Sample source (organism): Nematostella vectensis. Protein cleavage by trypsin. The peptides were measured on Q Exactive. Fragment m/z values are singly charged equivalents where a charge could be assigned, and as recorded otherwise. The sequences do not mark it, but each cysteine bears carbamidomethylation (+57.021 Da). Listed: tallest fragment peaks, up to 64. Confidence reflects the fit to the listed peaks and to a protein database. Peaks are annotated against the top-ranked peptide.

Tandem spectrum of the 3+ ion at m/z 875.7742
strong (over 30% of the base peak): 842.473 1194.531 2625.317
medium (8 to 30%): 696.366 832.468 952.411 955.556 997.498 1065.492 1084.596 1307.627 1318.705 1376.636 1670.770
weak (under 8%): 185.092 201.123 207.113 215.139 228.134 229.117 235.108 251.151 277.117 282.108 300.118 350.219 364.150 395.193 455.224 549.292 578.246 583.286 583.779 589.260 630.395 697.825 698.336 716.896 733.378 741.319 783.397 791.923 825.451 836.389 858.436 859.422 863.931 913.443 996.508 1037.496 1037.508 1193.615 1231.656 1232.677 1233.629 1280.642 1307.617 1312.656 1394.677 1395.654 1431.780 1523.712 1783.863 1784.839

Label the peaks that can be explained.
630.395 [y5] | 842.473 [y7] | 955.556 [y8] | 1084.596 [y9] | 1231.656 [y10] | 1318.705 [y11] | 1431.780 [y12] | 578.246 [b4] | 741.319 [b5] | 952.411 [b7] | 1065.492 [b8] | 1194.531 [b9] | 1307.617 [b10] | 1394.677 [b11] | 697.825 [b11++] | 1670.770 [b13] | 1783.863 [b14] | 825.451 [y7-NH3] | 589.260 [b9-NH3++] | 1376.636 [b11-H2O] | 1523.712 [b12-H2O] | 1037.496 [a8] | 2625.317 [precursor] | 201.123 [internal-LS] | 207.113 [internal-SF-CO] | 228.134 [internal-NI] | 235.108 [internal-SF] | 277.117 [internal-FE] | 364.150 [internal-SFE] | 455.224 [internal-PDKN] | 583.286 [internal-PDKNQ] | 696.366 [internal-PDKNQI]

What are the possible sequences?
FCNRYPNIELSFEIPDKNQIK
ID confidence: 99%

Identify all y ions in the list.
y5, y7, y8, y9, y10, y11 and y12.

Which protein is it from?
U5 small nuclear ribonucleoprotein 200 kDa helicase (NEMVEDRAFT_v1g158557, A7RH22), residues 2014 to 2034.

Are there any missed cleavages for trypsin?
2, C-terminal to R4 and K17.